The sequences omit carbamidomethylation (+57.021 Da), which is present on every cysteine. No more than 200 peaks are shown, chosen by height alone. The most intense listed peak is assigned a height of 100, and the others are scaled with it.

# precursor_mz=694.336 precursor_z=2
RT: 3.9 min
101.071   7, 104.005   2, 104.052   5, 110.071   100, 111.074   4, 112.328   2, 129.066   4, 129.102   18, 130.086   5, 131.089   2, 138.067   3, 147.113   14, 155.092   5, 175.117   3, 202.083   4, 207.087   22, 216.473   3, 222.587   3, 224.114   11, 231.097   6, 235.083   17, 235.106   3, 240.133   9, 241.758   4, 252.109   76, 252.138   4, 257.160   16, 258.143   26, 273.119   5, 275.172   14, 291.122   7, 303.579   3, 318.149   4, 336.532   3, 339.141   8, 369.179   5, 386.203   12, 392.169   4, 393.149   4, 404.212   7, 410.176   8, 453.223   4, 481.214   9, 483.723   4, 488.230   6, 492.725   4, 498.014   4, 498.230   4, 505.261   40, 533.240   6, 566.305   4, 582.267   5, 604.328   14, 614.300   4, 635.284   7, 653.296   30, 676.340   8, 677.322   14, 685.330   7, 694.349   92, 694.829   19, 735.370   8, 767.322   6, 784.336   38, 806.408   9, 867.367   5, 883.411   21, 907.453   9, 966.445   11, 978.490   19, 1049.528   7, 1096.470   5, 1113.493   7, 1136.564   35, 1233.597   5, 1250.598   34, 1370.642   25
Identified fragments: 147.11 y(1) +K, 275.17 y(2) +Q, 404.21 y(3) +E, 505.26 y(4) +T, 604.33 y(5) +V, 735.37 y(6) +M, 806.41 y(7) +A, 907.45 y(8) +T, 978.49 y(9) +A, 1049.53 y(10) +A, 1136.56 y(11) +S, 1250.60 y(12) +N, 252.11 b(2) +HN, 339.14 b(3) +S, 410.18 b(4) +A, 481.21 b(5) +A, 582.27 b(6) +T, 653.30 b(7) +A, 784.34 b(8) +M, 883.41 b(9) +V, 492.73 b(10) 2+ +T, 1113.49 b(11) +E, 129.10 y(1)-H2O, 130.09 y(1)-NH3, 257.16 y(2)-H2O, 258.14 y(2)-NH3, 386.20 y(3)-H2O, 488.23 y(4)-NH3, 1233.60 y(12)-NH3, 235.08 b(2)-NH3, 392.17 b(4)-H2O, 393.15 b(4)-NH3, 635.28 b(7)-H2O, 318.15 b(7)-H2O 2+, 767.32 b(8)-NH3, 966.45 b(10)-H2O, 483.72 b(10)-H2O 2+, 1096.47 b(11)-NH3, 224.11 a(2), 685.33 precursor-H2O 2+, 202.08 int NS, 231.10 int TE, 273.12 int NSA, 101.07 immonium Q, 104.05 immonium M, 110.07 immonium H, 111.07 immonium H isotope
Sequence: HNSAATAMVTEQK [99%]
Mods: none | Molecular formula: C56H94N18O21S | Calculated mass: 1386.6562 Da | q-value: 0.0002 | Stretches of unproven order: none

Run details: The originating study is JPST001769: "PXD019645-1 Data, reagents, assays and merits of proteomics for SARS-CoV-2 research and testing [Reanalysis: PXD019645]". Peptides were generated by digestion with trypsin. Recorded on Orbitrap Fusion Lumos.